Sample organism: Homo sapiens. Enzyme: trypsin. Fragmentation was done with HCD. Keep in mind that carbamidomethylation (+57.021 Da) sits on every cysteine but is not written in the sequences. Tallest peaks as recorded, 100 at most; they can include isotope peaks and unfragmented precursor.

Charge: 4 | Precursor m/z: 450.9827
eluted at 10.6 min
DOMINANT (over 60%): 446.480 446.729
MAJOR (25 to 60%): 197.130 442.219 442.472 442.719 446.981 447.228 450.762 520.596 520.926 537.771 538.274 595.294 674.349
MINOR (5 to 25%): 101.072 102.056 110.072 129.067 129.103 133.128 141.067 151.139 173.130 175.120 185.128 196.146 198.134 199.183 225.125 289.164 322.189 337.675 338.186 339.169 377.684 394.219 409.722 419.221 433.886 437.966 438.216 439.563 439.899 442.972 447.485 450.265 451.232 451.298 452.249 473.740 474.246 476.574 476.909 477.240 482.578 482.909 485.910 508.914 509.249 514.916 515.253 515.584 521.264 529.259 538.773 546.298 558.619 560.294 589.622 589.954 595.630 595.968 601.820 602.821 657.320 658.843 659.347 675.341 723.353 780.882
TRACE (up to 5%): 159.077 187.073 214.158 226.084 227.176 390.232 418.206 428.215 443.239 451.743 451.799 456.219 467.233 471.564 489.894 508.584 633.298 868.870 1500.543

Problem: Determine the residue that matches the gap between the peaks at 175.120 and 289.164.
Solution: The interval measures 114.044 and matches asparagine (N), residue mass 114.043.

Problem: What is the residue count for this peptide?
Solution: A total of 14 residues.

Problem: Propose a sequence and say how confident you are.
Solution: QLNENKQERDKENR 99%

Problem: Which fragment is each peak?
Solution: a1 (101.072), imm(E) (102.056), y1 (175.120), a2 (214.158), b2-17 (225.125), y2 (289.164), b3-18 (338.186), b3-17 (339.169), y3 (418.206), b7-18^2 (419.221), b7^2 (428.215), y10^3 (439.563), y10^3 13C (439.899), prec-18^4 (446.480), prec-17^4 (446.729), prec-17^4 13C (446.981), prec-17^4 13C2 (447.228), b4-18 (467.233), y7^2 (473.740), y7^2 13C (474.246), y11^3 (482.578), y11^3 13C (482.909), y12^3 (520.596), y12^3 13C (520.926), y12^3 13C2 (521.264), y8-17^2 (529.259), y8^2 (537.771), y8^2 13C (538.274), y8^2 13C2 (538.773), y4 (546.298), y9^2 (601.820), y10^2 (658.843), y10^2 13C (659.347), y11^2 (723.353)

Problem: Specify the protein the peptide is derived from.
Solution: Splicing factor U2AF 65 kDa subunit (U2AF2, P26368), residues 10 to 23.